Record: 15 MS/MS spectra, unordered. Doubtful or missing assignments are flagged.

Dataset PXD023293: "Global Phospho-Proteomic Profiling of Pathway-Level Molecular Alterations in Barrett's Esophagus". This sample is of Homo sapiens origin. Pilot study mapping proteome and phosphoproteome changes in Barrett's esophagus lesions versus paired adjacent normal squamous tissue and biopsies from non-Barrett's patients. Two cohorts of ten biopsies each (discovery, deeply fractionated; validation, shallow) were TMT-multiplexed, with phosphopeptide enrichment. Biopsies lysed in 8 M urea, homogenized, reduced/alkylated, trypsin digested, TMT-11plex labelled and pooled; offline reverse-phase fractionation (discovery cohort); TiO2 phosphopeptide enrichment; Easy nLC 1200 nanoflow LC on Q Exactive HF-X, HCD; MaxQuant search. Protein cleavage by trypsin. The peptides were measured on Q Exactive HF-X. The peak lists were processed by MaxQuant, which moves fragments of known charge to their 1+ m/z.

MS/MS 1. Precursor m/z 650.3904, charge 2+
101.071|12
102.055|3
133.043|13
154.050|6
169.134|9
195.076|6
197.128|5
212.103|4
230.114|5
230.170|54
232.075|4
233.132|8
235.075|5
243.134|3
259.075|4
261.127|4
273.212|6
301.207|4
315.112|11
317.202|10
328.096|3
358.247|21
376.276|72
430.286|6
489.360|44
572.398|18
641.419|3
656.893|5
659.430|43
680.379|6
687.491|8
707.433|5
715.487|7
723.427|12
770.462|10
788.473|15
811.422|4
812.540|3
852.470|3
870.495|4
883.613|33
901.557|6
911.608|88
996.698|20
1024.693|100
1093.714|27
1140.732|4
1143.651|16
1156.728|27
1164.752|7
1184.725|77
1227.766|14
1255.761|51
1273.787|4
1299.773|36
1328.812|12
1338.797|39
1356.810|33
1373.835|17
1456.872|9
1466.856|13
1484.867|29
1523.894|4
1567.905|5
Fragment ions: 376.28: y(1)+; 489.36: y(2)+; 707.43: y(4)+; 870.50: y(5)+; 317.20: b(1)+; 430.29: b(2)+; 680.38: b(4)+; 811.42: b(5)+; 1299.77: parent+; 230.17: intact tag
Hits:
#1 (tmt)-SLYSMIK(tmt) (good, 90%)
Calculated monoisotopic mass: 1298.7674 Da
Bonds covered: 6 of 6
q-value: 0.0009
Neutral mass: 1298.766 Da

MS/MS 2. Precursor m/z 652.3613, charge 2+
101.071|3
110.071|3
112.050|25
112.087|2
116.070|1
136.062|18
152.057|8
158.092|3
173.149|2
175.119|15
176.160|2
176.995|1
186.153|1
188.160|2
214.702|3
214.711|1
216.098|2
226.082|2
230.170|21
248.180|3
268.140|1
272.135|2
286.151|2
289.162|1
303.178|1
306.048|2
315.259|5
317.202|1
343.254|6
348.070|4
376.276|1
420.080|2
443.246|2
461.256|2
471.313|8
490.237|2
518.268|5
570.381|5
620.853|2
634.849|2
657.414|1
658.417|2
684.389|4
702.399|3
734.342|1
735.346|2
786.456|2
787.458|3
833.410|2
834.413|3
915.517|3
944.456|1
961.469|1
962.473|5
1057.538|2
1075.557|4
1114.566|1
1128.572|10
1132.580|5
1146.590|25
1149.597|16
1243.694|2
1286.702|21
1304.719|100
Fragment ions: 175.12: y(1)+; 303.18: y(2)+; 518.27: y(4)+; 734.34: y(6)+; 833.41: y(7)+; 961.47: y(8)+; 343.25: b(1)+; 471.31: b(2)+; 570.38: b(3)+; 657.41: b(4)+; 786.46: b(5)+; 158.09: y(1)-NH3+; 286.15: y(2)-NH3+; 315.26: a(1)+; 101.07: Q immonium; 112.09: R-NH3 immonium; 230.17: intact tag
Hits:
#1 (tmt)-LQVSEQSQR (good, 90%)
Calculated monoisotopic mass: 1302.7095 Da
Bonds covered: 7 of 8
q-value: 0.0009
Neutral mass: 1302.708 Da

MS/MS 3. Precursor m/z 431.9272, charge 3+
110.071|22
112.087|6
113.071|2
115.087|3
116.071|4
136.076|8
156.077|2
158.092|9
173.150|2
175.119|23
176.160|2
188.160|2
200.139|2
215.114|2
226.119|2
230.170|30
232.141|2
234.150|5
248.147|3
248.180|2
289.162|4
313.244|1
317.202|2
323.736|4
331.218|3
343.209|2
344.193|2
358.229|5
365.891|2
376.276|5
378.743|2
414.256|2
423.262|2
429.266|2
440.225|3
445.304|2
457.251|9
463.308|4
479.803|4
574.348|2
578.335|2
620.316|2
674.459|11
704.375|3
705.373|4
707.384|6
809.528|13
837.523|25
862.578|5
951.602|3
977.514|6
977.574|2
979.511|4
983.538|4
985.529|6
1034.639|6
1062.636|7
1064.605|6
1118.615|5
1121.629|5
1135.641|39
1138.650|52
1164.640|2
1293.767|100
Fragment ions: 175.12: y(1)+; 232.14: y(2)+; 457.25: y(4)+; 620.32: y(5)+; 977.57: y(6)+; 317.20: b(1)+; 674.46: b(2)+; 837.52: b(3)+; 1062.64: b(5)+; 158.09: y(1)-NH3+; 215.11: y(2)-NH3+; 440.23: y(4)-NH3+; 809.53: a(3)+; 1034.64: a(5)+; 1293.77: parent+; 112.09: R-NH3 immonium; 136.08: Y immonium; 230.17: intact tag
Hits:
#1 (tmt)-SK(tmt)YPQGR (firm, 98%)
Calculated monoisotopic mass: 1292.7607 Da
Bonds covered: 5 of 6
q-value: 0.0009
Neutral mass: 1292.760 Da

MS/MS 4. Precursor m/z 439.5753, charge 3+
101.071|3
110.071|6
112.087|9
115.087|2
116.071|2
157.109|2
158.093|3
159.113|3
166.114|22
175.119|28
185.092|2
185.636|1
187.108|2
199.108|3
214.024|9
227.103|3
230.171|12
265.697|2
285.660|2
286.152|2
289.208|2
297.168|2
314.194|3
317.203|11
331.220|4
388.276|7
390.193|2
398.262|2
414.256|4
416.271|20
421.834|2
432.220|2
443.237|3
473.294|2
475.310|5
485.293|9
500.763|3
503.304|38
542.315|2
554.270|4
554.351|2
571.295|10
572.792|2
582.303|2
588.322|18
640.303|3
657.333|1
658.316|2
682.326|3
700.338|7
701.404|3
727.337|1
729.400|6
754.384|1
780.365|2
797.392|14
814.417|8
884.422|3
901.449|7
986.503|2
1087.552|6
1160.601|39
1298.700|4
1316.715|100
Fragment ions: 175.12: y(1)+; 331.22: y(2)+; 166.11: y(2)++; 588.32: y(4)+; 814.42: y(6)+; 901.45: y(7)+; 500.76: y(8)++; 317.20: b(1)+; 416.27: b(2)+; 503.30: b(3)+; 729.40: b(5)+; 986.50: b(7)+; 157.11: y(1)-H2O+; 158.09: y(1)-NH3+; 314.19: y(2)-NH3+; 443.24: y(3)-NH3+; 571.30: y(4)-NH3+; 285.66: y(4)-H2O++; 286.15: y(4)-NH3++; 700.34: y(5)-NH3+; 797.39: y(6)-NH3+; 884.42: y(7)-NH3+; 398.26: b(2)-H2O+; 485.29: b(3)-H2O+; 289.21: a(1)+; 388.28: a(2)+; 475.31: a(3)+; 701.40: a(5)+; 1316.72: parent+; 159.11: int VS-CO; 185.09: int SP; 187.11: int VS; 199.11: int PE-CO; 227.10: int PE; 640.30: int PEQER; 101.07: Q immonium; 112.09: R-NH3 immonium; 230.17: intact tag
Hits:
#1 (tmt)-SVSPEQERR (firm, 99%)
Calculated monoisotopic mass: 1315.7047 Da
Bonds covered: 6 of 8
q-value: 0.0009
Neutral mass: 1315.704 Da

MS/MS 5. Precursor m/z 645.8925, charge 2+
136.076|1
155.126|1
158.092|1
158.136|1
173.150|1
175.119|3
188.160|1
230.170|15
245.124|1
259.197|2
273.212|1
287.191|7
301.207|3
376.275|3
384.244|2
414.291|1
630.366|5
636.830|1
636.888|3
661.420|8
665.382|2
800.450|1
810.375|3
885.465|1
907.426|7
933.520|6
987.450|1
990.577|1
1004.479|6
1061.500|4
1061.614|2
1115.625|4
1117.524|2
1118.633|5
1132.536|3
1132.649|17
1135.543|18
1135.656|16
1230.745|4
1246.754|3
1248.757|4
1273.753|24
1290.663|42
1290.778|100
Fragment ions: 175.12: y(1)+; 661.42: y(3)+; 990.58: y(6)+; 301.21: b(1)+; 414.29: b(2)+; 630.37: b(4)+; 158.09: y(1)-NH3+; 273.21: a(1)+; 636.89: parent-H2O++; 1290.78: parent+; 230.17: intact tag
Hits:
#1 (tmt)-AISEK(tmt)ER (tentative, 55%)
Neutral mass: 1289.770 Da

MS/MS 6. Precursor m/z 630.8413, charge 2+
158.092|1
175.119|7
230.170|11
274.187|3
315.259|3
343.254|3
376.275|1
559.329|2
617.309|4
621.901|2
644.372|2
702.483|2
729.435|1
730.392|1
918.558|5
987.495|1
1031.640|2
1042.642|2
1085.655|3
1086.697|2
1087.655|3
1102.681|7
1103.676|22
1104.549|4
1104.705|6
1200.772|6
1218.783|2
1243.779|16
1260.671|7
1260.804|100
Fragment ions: 175.12: y(1)+; 274.19: y(2)+; 644.37: y(5)+; 617.31: b(4)+; 730.39: b(5)+; 987.50: b(7)+; 158.09: y(1)-NH3+; 1260.67: parent+; 230.17: intact tag
Hits:
#1 (tmt)-NASDLQEVR (good, 90%)
Calculated monoisotopic mass: 1259.6673 Da
Bonds covered: 4 of 8
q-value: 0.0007
Neutral mass: 1259.668 Da

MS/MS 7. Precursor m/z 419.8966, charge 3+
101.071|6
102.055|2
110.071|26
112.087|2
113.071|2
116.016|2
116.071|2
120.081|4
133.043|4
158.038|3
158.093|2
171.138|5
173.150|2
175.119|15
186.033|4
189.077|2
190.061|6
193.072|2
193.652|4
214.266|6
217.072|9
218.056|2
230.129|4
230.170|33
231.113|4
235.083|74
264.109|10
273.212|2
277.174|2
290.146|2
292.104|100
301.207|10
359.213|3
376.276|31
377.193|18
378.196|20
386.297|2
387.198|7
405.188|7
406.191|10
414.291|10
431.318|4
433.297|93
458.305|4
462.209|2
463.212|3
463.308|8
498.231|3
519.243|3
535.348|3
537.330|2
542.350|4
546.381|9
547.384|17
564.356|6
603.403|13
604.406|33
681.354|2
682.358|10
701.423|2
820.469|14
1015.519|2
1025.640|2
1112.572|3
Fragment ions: 175.12: y(1)+; 290.15: y(2)+; 387.20: y(3)+; 301.21: b(1)+; 414.29: b(2)+; 542.35: b(3)+; 158.09: y(1)-NH3+; 498.23: y(4)-NH3+; 273.21: a(1)+; 386.30: a(2)+; 101.07: Q immonium; 112.09: R-NH3 immonium; 230.17: intact tag
Hits:
#1 (tmt)-AIQSNQPDR (good, 90%)
Calculated monoisotopic mass: 1256.6676 Da
Bonds covered: 6 of 8
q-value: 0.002
Neutral mass: 1256.668 Da

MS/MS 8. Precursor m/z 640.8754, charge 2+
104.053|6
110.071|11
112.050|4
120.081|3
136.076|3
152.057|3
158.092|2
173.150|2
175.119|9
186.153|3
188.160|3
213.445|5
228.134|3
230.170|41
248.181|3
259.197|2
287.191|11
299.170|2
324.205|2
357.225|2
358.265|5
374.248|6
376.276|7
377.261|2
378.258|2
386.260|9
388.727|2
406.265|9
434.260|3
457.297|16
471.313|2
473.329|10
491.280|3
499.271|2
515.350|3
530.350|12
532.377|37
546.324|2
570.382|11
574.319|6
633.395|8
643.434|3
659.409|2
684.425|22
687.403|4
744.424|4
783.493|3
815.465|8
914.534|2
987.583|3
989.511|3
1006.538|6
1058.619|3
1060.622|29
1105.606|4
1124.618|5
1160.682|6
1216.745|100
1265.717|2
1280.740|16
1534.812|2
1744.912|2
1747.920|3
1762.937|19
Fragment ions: 376.28: y(1)+; 473.33: y(2)+; 530.35: y(3)+; 643.43: y(4)+; 287.19: b(1)+; 434.26: b(2)+; 491.28: b(3)+; 358.27: y(1)-H2O+; 783.49: y(6)-CH4SO+; 574.32: b(4)-CH4SO+; 687.40: b(5)-CH4SO+; 744.42: b(6)-CH4SO+; 259.20: a(1)+; 406.27: a(2)+; 1280.74: parent+; 104.05: M immonium; 120.08: F immonium; 230.17: intact tag
Hits:
#1 (tmt)-GFGM(ox)IGPK(tmt) (good, 90%)
Calculated monoisotopic mass: 1279.7364 Da
Bonds covered: 7 of 7
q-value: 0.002
Neutral mass: 1279.736 Da

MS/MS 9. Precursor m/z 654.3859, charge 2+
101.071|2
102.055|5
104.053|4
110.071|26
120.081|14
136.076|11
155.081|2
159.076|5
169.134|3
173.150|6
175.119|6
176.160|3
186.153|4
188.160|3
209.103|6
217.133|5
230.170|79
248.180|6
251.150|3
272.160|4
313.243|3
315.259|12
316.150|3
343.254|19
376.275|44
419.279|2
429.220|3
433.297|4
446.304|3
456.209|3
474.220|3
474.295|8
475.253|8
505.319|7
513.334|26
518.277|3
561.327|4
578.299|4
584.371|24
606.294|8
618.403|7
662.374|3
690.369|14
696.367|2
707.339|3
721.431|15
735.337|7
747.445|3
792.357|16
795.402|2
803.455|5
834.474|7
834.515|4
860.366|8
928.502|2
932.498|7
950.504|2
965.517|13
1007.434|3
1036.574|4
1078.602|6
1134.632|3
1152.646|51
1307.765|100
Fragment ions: 376.28: y(1)+; 505.32: y(2)+; 618.40: y(3)+; 747.45: y(4)+; 834.47: y(5)+; 965.52: y(6)+; 343.25: b(1)+; 474.30: b(2)+; 561.33: b(3)+; 690.37: b(4)+; 803.46: b(5)+; 932.50: b(6)+; 315.26: a(1)+; 446.30: a(2)+; 662.37: a(4)+; 1307.77: parent+; 102.06: E immonium; 104.05: M immonium; 230.17: intact tag
Hits:
#1 (tmt)-LMSELEK(tmt) (firm, 99%)
Calculated monoisotopic mass: 1306.7572 Da
Bonds covered: 6 of 6
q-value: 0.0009
Neutral mass: 1306.757 Da

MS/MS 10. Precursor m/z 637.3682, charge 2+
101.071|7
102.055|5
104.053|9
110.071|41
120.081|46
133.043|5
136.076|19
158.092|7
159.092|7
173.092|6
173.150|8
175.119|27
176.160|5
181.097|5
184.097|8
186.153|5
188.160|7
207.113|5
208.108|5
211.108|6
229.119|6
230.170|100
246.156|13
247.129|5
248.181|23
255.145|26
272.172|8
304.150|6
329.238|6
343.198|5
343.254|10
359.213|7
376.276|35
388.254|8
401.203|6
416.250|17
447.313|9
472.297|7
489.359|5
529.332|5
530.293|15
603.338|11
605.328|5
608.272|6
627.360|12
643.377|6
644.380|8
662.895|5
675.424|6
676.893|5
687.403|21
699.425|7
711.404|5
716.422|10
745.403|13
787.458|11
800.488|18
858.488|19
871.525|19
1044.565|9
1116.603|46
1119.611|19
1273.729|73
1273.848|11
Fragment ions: 175.12: y(1)+; 272.17: y(2)+; 745.40: y(7)+; 858.49: y(8)+; 416.25: b(1)+; 529.33: b(2)+; 687.40: b(4)+; 800.49: b(5)+; 871.53: b(6)+; 158.09: y(1)-NH3+; 255.15: y(2)-NH3+; 388.25: a(1)+; 1273.73: parent+; 343.20: int SALA; 104.05: M immonium; 159.09: W immonium; 230.17: intact tag
Hits:
#1 (tmt)-WISALAMPR (firm, 99%)
Calculated monoisotopic mass: 1272.7216 Da
Bonds covered: 7 of 8
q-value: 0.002
Neutral mass: 1272.722 Da

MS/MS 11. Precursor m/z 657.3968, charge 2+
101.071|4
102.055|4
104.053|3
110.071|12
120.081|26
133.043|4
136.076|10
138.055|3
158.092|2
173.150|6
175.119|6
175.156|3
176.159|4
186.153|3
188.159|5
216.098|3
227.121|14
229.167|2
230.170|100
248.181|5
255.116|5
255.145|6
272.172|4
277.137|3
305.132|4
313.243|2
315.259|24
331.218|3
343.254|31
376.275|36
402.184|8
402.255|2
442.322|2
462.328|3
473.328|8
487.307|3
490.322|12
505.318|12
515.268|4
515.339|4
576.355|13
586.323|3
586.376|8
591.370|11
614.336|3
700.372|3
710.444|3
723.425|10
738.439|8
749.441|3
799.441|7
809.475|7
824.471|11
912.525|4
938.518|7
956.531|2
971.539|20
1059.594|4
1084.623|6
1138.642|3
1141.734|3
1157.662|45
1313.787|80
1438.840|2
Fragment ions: 376.28: y(1)+; 505.32: y(2)+; 576.36: y(3)+; 723.43: y(4)+; 824.47: y(5)+; 971.54: y(6)+; 343.25: b(1)+; 490.32: b(2)+; 591.37: b(3)+; 738.44: b(4)+; 809.48: b(5)+; 938.52: b(6)+; 487.31: y(2)-H2O+; 315.26: a(1)+; 462.33: a(2)+; 710.44: a(4)+; 1313.79: parent+; 102.06: E immonium; 120.08: F immonium; 230.17: intact tag
Hits:
#1 (tmt)-IFTFAEK(tmt) (firm, 99%)
Calculated monoisotopic mass: 1312.7797 Da
Bonds covered: 6 of 6
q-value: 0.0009
Neutral mass: 1312.779 Da

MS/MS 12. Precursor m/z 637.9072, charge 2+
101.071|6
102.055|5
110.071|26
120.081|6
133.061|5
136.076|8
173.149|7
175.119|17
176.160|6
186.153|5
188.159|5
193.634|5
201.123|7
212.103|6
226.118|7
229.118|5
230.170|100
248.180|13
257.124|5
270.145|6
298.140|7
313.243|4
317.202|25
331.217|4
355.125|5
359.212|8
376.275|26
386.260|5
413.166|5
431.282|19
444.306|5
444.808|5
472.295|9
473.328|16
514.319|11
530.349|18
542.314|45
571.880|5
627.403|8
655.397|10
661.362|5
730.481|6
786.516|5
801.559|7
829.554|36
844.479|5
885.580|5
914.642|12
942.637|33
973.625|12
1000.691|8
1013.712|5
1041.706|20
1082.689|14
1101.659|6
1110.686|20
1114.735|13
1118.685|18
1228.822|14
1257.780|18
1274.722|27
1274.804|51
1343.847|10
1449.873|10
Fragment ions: 376.28: y(1)+; 359.21: b(1)+; 472.30: b(2)+; 331.22: a(1)+; 444.31: a(2)+; 1274.80: parent+; 101.07: Q immonium; 102.06: E immonium; 230.17: intact tag
Hits:
#1 (tmt)-EIVQSLK(tmt) (fair, 70%)
#2 (tmt)-ELVQSLK(tmt) (speculative, 10%)
Neutral mass: 1273.800 Da

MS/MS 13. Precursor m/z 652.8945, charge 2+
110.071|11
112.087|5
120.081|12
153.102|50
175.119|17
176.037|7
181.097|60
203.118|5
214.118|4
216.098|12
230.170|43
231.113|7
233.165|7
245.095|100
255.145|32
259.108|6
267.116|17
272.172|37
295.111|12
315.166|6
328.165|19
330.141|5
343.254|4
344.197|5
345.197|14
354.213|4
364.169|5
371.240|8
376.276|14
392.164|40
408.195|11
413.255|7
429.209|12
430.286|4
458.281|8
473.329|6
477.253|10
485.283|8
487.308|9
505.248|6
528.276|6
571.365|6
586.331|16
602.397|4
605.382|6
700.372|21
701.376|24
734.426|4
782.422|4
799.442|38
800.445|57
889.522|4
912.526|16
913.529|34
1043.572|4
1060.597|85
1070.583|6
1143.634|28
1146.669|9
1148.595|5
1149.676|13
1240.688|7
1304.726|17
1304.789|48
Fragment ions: 376.28: y(1)+; 605.38: y(3)+; 734.43: y(4)+; 345.20: b(1)+; 458.28: b(2)+; 571.37: b(3)+; 487.31: y(2)-NH3+; 430.29: a(2)+; 1304.79: parent+; 230.17: intact tag
Hits:
#1 (tmt)-DILETQK(tmt) (good, 90%)
Calculated monoisotopic mass: 1303.7753 Da
Bonds covered: 5 of 6
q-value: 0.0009
Neutral mass: 1303.774 Da

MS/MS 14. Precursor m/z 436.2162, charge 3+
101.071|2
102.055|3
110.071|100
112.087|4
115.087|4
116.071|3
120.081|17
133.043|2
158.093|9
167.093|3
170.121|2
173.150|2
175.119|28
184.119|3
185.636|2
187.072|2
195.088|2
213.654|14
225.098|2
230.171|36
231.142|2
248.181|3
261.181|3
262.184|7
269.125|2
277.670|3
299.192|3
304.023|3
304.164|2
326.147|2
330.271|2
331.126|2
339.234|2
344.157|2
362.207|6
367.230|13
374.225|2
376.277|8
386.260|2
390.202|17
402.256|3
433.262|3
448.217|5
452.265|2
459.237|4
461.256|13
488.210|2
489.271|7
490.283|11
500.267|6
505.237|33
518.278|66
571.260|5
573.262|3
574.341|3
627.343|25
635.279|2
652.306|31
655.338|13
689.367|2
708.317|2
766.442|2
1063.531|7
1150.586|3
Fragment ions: 175.12: y(1)+; 304.16: y(2)+; 448.22: y(4)+; 505.24: y(5)+; 652.31: y(6)+; 374.23: b(2)+; 461.26: b(3)+; 518.28: b(4)+; 655.34: b(5)+; 158.09: y(1)-NH3+; 344.16: y(3)-NH3+; 488.21: y(5)-NH3+; 635.28: y(6)-NH3+; 500.27: b(4)-H2O+; 433.26: a(3)+; 490.28: a(4)+; 627.34: a(5)+; 167.09: int GH-CO; 187.07: int GE; 195.09: int GH; 331.13: int GSGE; 102.06: E immonium; 110.07: H immonium; 112.09: R-NH3 immonium; 120.08: F immonium; 230.17: intact tag
Hits:
#1 (tmt)-SGSGHFGSGER (firm, 99%)
Calculated monoisotopic mass: 1305.6265 Da
Bonds covered: 8 of 10
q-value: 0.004
Neutral mass: 1305.627 Da

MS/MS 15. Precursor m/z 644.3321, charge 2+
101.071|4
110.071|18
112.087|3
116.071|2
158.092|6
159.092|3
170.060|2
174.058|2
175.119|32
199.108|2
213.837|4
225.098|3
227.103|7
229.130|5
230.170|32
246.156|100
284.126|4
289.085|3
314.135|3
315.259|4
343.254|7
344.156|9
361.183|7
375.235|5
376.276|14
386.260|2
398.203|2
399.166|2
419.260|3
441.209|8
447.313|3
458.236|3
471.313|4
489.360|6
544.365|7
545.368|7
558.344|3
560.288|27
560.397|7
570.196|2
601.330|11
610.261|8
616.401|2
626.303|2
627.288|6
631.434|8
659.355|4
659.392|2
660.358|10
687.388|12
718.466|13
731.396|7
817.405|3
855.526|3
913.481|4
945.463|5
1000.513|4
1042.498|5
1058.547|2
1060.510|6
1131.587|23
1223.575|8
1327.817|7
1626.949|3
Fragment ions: 376.28: y(1)+; 489.36: y(2)+; 560.40: y(3)+; 631.43: y(4)+; 718.47: y(5)+; 855.53: y(6)+; 174.06: b(1)+; 289.09: b(2)+; 570.20: b(5)+; 419.26: y(6)-H2O++; 110.07: H immonium; 230.17: intact tag
Hits:
#1 (ac)-MDGSHSAALK(tmt) (firm, 99%)
Calculated monoisotopic mass: 1286.6492 Da
Bonds covered: 8 of 9
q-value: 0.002
Neutral mass: 1286.650 Da